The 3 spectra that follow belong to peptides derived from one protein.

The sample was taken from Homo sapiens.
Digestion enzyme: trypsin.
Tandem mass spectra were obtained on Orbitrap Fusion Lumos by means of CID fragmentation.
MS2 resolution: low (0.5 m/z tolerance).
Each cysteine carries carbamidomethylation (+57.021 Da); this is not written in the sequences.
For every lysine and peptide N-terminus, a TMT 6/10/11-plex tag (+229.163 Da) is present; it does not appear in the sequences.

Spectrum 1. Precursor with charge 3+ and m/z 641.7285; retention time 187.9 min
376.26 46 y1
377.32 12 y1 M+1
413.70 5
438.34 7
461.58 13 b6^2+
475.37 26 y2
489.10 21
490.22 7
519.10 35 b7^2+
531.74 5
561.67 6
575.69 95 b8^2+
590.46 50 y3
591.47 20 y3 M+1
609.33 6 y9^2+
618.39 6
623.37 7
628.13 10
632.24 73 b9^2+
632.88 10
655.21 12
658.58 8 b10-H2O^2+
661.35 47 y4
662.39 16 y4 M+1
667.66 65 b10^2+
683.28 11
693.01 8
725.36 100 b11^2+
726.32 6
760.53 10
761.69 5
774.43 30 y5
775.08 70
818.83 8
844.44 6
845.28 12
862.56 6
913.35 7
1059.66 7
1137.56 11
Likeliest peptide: LNHLLTDILADVK, firm, 99%

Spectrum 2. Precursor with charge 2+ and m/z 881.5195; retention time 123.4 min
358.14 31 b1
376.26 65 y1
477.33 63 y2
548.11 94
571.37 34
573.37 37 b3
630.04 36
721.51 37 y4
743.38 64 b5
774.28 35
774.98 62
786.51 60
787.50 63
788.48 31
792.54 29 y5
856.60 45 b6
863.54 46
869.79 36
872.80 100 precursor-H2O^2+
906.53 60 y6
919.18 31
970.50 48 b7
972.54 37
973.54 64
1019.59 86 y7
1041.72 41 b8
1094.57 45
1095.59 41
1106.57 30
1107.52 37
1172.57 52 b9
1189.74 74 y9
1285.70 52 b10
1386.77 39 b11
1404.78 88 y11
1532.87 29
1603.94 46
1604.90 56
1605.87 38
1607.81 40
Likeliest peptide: QSQGILNAMITK, firm, 99%

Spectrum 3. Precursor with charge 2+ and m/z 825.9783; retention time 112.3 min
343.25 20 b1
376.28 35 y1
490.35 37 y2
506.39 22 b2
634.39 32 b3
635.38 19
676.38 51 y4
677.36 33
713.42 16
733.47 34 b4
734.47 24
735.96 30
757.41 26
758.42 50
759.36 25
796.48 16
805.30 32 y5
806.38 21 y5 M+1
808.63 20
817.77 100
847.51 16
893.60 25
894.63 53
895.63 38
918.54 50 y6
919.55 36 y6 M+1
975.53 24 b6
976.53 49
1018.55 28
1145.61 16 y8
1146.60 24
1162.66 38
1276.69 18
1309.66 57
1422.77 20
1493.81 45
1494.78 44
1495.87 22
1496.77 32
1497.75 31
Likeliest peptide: LYQVLEGENK, firm, 99%

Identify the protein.
HAUS augmin-like complex subunit 3 (HAUS3, Q68CZ6).

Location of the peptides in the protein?
QSQGILNAMITK (150-161), LYQVLEGENK (451-460), LNHLLTDILADVK (542-554).

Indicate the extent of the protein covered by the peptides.
35/603 residues (6%).